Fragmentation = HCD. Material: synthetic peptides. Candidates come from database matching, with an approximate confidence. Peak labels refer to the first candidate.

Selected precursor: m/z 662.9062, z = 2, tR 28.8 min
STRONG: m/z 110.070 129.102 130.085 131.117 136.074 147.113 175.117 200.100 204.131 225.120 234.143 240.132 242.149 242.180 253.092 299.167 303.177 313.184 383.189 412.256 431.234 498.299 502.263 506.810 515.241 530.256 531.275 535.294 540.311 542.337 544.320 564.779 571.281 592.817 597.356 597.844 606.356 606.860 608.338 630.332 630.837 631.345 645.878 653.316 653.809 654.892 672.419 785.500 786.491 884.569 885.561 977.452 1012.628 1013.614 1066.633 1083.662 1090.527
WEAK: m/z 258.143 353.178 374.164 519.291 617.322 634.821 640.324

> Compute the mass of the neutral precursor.
By the relation M = (m/z − 1.00728) × 2, M is 1323.798 Da.

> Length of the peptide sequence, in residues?
Residue count: 11.

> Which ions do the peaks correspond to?
175.12: y1, 225.12: b2-NH3, 242.15: b2, 303.18: y2, 313.18: b3, 412.26: internal AQVL, 431.23: y3, 498.30: y8-NH3++, 506.81: y8++, 540.31: b5, 542.34: y9++, 544.32: y4, 597.84: y10-NH3++, 606.36: y10++, 606.86: y10++ 13C, 672.42: y5, 785.50: y6, 884.57: y7, 1012.63: y8, 1066.63: y9-NH3, 1083.66: y9

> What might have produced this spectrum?
1. LQAQVLKLQQR	near certain

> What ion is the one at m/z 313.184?
The m/z 313.184 peak is b3, meaning the first 3 residues (LQA), charge 1+.